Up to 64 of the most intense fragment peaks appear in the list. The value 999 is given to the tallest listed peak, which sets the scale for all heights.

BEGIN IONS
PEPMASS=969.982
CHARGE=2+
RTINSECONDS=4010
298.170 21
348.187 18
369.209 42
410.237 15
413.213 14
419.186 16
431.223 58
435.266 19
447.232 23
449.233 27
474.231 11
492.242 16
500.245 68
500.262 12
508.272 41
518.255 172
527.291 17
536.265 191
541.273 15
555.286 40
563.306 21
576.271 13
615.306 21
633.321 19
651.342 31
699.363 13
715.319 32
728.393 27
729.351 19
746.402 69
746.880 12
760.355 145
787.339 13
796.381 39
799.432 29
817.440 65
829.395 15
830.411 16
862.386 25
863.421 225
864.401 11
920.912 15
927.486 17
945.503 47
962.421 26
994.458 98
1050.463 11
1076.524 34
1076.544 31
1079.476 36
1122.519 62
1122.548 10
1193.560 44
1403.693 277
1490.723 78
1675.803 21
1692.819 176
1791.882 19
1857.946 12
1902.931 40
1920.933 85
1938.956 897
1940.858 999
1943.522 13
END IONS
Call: FVTTSPIAQMPDSEFIR
Match confidence: 0.99
Modifications: none
Backbone bonds with an ion: 12 of 16
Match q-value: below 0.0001
Annotation: 1938.956 = prec, 1403.693 = y12, 863.421 = y7, 536.265 = b5, 1692.819 = y15, 518.255 = b5-H2O, 994.458 = y8, 1490.723 = y13, 746.402 = b7, 817.440 = b8, 1122.519 = y9, 431.223 = b4-H2O, 945.503 = b9, 1193.560 = y10, 369.209 = SPIA internal, 508.272 = a5, 796.381 = y14(2+), 1076.544 = b10, 651.342 = y5, 799.432 = b8-H2O, 728.393 = b7-H2O, 449.233 = b4, 615.306 = b6-H2O, 1675.803 = y15-NH3, 435.266 = y3, 633.321 = b6, 1791.882 = y16, 348.187 = b3, 927.486 = b9-H2O, 541.273 = PIAQM internal, 410.237 = PIAQ internal

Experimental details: Cleavage enzyme: trypsin.